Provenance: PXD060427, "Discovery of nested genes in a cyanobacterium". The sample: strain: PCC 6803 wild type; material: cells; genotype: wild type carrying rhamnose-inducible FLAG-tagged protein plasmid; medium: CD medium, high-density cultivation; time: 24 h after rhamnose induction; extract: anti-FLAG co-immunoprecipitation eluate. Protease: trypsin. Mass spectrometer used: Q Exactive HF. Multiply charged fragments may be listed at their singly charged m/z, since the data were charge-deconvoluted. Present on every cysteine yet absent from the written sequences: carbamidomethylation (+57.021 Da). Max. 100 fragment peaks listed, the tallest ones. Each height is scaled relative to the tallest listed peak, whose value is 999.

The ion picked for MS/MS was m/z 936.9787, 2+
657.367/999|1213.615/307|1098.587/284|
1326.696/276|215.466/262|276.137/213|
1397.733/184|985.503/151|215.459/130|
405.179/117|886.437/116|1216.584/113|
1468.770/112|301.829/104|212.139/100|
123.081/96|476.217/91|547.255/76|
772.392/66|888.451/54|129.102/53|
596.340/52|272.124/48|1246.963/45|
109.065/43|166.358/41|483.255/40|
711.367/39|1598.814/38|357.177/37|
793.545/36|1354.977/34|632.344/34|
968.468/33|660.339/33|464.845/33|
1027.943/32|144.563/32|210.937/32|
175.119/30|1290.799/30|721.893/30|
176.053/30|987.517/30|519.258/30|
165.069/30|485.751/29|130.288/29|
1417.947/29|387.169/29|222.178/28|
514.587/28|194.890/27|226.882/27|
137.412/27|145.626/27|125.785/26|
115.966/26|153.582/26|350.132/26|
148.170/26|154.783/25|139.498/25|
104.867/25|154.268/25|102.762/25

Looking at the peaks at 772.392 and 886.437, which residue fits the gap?
They sit 114.045 apart, and that matches asparagine (N) (residue mass 114.043).

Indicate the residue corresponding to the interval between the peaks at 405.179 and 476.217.
The spacing comes out at 71.038. That corresponds to alanine (A), residue mass 71.037.

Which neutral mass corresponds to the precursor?
It comes to 1871.943 Da, via (m/z − 1.00728) × 2.

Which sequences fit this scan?
M(+15.99)KEAALDIVNDPNGITR [firm]

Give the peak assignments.
175.12 y1
212.14 b2-CH4SO
272.12 internal-EAA
276.14 b2
387.17 b3-H2O
405.18 b3
476.22 b4
483.26 b5-CH4SO
485.75 b9-NH3^2
519.26 a5
547.26 b5
596.34 b6-CH4SO
632.34 a6
657.37 y6
660.34 b6
711.37 b7-CH4SO
772.39 y7
886.44 y8
888.45 b8
985.50 y9
987.52 b9
1098.59 y10
1213.62 y11
1216.58 b11
1326.70 y12
1397.73 y13
1468.77 y14

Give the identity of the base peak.
The identity of the m/z 657.367 peak is y6: the last 6 residues (PNGITR), charge 1+.

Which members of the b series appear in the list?
b2, b3, b4, b5, b6, b8, b9 and b11.